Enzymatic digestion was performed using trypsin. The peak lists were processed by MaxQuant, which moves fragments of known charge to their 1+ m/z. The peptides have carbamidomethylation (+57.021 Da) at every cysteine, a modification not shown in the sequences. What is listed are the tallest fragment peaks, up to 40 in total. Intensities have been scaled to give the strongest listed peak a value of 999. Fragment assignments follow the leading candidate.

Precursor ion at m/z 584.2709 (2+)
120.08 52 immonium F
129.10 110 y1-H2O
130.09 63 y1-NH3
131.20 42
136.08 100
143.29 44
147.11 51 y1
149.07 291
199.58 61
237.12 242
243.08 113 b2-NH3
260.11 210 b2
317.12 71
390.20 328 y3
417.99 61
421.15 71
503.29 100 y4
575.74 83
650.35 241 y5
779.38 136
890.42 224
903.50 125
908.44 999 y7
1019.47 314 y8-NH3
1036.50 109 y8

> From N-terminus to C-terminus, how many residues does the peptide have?
Its length is 9 residues.

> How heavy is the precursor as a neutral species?
That works out to 1166.527 Da: (m/z − 1.00728) × 2.

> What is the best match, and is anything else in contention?
1. MQEEFLNEK (confidence 99%)

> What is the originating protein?
RNA polymerase II-associated protein 1 (LOC113494497, A0A7E5VK51, Trichoplusia ni), residues 17 to 25.

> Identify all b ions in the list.
b2.

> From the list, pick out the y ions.
y1, y3, y4, y5, y7 and y8.

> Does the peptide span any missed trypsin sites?
No missed cleavages.